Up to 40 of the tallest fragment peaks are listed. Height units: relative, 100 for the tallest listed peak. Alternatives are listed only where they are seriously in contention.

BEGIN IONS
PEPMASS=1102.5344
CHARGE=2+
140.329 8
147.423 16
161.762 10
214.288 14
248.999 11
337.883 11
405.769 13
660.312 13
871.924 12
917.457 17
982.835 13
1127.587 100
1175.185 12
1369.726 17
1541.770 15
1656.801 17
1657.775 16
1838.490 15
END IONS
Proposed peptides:
1. EFGTIDGDNKPIWQVAEER [90%]
Modifications: none | Calculated mass: 2203.0546 Da | Measured neutral mass: 2203.054 Da
Peak assignments: 917.46 = y7; 1127.59 = y9; 1369.73 = y11; 1541.77 = y13; 1656.80 = y14

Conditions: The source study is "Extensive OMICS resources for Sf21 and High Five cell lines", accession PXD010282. Species listed for the study: Spodoptera frugiperda and Trichoplusia ni. Proteins were cut into peptides with trypsin. These are deconvoluted peaks, so an ion of higher charge, the precursor included, can appear at its 1+ m/z.